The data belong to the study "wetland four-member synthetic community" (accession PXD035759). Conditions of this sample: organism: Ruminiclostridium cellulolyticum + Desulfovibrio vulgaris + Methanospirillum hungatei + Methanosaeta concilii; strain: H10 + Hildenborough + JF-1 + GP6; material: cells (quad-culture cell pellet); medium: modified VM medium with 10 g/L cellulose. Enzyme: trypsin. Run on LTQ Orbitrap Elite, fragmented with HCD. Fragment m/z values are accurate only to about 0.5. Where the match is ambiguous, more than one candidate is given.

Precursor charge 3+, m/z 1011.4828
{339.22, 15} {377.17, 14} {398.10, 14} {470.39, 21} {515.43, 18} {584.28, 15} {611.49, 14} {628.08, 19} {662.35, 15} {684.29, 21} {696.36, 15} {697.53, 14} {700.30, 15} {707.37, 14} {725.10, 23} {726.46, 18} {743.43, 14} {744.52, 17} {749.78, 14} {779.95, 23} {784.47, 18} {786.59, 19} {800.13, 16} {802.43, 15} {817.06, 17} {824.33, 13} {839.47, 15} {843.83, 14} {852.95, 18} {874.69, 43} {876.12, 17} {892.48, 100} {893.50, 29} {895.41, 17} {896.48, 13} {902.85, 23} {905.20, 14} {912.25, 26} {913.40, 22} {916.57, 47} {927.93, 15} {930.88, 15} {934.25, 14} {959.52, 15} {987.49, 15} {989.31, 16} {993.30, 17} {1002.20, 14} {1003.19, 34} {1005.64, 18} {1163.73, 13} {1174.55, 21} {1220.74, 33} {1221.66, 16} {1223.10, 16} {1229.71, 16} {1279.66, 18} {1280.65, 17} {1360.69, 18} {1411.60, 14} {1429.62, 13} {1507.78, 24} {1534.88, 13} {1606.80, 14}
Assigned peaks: b3 = 377.17; y6 = 696.36; b14²⁺ = 749.78; y8 = 892.48; y8+i = 893.50; b8-NH3 = 895.41; y9-H2O = 987.49; y11 = 1220.74; y11+i = 1221.66; y14 = 1534.88
Top candidate: NDFSYDGLPTTSTVNTVTNIPVYDN(deam)GVK
Confidence in the match: 80%
Could also be: none of these - 20%
Measured neutral mass: 3031.427 Da